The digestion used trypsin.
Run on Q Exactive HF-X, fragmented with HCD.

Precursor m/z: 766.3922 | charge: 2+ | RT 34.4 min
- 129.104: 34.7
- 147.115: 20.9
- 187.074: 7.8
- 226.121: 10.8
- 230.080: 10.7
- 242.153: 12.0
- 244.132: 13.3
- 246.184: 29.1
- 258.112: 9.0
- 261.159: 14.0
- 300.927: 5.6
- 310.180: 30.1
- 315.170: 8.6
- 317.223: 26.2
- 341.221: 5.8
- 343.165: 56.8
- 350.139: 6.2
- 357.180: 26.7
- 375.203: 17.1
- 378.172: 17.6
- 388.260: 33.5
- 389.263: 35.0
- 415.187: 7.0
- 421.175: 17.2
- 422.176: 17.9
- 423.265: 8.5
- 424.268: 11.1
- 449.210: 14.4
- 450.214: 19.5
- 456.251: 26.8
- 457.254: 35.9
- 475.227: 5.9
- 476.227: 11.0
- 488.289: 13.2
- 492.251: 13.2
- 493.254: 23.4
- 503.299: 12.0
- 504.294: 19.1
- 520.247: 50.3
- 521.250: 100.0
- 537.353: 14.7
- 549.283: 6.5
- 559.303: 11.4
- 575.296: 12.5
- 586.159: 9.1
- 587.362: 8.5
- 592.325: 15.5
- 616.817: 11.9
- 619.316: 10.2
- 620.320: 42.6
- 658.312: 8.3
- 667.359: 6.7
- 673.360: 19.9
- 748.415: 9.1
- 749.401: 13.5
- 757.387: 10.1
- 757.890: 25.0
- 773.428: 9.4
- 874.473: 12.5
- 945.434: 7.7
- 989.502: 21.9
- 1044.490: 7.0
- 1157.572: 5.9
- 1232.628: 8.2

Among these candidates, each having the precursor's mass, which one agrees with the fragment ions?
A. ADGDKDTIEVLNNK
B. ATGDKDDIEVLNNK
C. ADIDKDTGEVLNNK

C, ADIDKDTGEVLNNK.

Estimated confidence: firm
Identified fragments: 147.115 -> y1, 261.159 -> y2, 375.203 -> y3, 488.289 -> y4, 587.362 -> y5, 773.428 -> y7, 874.473 -> y8, 989.502 -> y9, 559.303 -> y10^2+, 1232.628 -> y11, 616.817 -> y11^2+, 673.360 -> y12^2+, 187.074 -> b2, 415.187 -> b4, 658.312 -> b6, 945.434 -> b9, 1044.490 -> b10, 1157.572 -> b11, 129.104 -> y1-18, 244.132 -> y2-17, 757.387 -> parent-18^2+, 456.251 -> int EVLN